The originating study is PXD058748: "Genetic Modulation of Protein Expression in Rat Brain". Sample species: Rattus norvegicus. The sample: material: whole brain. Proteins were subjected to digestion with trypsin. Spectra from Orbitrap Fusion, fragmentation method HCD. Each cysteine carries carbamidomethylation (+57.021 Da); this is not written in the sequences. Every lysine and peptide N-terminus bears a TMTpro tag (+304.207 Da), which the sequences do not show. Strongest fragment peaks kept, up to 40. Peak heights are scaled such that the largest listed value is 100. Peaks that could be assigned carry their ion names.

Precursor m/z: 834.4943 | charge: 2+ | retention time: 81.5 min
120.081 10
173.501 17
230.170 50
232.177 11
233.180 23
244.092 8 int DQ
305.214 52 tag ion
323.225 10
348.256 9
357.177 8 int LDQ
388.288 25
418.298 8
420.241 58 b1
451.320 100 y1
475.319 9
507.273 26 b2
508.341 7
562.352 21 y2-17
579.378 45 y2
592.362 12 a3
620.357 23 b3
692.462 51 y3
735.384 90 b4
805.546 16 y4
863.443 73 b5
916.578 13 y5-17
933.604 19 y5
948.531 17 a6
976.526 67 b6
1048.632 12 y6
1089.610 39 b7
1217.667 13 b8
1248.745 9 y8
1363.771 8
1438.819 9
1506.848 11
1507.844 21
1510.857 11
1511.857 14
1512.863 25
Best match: DSLDQLLQK
How sure: 99%
Runners-up: nothing close
Mods: only the fixed ones
Calculated monoisotopic mass: 1666.9751 Da
Mass error: -0.6 ppm
Explained intensity: 74%
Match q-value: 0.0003
Order taken from the database: none